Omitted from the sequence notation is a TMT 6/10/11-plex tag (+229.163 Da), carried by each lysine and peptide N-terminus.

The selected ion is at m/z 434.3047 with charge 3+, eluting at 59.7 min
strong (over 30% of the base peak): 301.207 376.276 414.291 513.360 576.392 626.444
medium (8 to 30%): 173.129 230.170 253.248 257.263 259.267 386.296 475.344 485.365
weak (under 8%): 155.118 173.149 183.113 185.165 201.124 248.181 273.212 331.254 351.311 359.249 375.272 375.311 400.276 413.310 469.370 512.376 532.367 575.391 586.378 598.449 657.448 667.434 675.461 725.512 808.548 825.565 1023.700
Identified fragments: internal-VT-CO = 173.129 | internal-VT-H2O = 183.113 | internal-VT = 201.124 | cleaved tag = 230.170 | a1 = 273.212 | b1 = 301.207 | y1-NH3 = 359.249 | y1 = 376.276 | a2 = 386.296 | b2 = 414.291 | y2 = 475.344 | a3 = 485.365 | b3 = 513.360 | y3 = 576.392 | a4 = 598.449 | b4 = 626.444 | y4-H2O = 657.448 | y4 = 675.461 | b5 = 725.512 | b6-H2O = 808.548
Proposed peptides: {"AIVIVTVK": "very high"}
Modifications: only the fixed ones
Theoretical neutral mass: 1299.8896 Da
Precursor error: +2.1 ppm
Backbone bonds with an ion: 7 of 7
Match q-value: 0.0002
Species: Pisum sativum
Precursor neutral mass: 1299.892 Da
Order not fixed by the main ion series: none

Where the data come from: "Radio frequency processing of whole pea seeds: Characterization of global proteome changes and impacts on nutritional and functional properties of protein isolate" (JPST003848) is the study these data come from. The sample is from Lathyrus oleraceus subsp. oleraceus. The sample: material: seed protein isolate. The sample was digested using trypsin. Data were collected on Q Exactive.